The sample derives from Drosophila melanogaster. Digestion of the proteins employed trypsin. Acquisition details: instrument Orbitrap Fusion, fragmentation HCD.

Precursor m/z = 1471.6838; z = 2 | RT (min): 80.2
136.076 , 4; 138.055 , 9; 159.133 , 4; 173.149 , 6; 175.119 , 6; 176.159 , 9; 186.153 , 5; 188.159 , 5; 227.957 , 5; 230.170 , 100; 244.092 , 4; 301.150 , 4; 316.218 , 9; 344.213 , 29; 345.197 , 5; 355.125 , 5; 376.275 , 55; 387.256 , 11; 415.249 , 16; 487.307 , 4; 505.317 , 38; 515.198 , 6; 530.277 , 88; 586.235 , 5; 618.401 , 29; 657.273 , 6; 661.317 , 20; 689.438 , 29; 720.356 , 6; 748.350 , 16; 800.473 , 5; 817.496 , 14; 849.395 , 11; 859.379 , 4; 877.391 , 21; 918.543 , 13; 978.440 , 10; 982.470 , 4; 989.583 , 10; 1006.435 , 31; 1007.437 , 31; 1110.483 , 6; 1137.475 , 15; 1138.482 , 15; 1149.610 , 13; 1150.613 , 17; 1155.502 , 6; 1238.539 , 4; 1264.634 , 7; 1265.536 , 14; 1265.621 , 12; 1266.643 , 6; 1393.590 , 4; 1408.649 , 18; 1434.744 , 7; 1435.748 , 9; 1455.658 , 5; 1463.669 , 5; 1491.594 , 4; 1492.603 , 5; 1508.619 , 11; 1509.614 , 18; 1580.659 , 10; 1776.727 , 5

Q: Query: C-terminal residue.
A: That is lysine (K).

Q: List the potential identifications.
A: (+229.16)-NADMSEEMQQDAVDC(+57.02)ATQALEK(+229.16)
Match confidence: almost certain, 99%

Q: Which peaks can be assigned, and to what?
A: y1 (376.275), y2 (505.317), y3 (618.401), y4 (689.438), y5 (817.496), y6 (918.543), y7 (989.583), y8 (1149.610), y9 (1264.634), y11 (1434.744), b1 (344.213), b2 (415.249), b3 (530.277), b4 (661.317), b5 (748.350), b6 (877.391), b7 (1006.435), b8 (1137.475), b9 (1265.536), b10 (1393.590), b11 (1508.619), y2-H2O (487.307), y5-NH3 (800.473), b6-H2O (859.379), b11-NH3 (1491.594), b14-NH3 (1776.727), a1 (316.218), a2 (387.256), a5 (720.356), a6 (849.395), a7 (978.440), internal QD (244.092), internal ATQ (301.150), whole tag (230.170), b7 isotope (1007.437), b8 isotope (1138.482), y8 isotope (1150.613), y11 isotope (1435.748), b11-NH3 isotope (1492.603), b11 isotope (1509.614)

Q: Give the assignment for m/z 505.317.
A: m/z 505.317, ion y2, the last 2 residues (EK), charge 1+.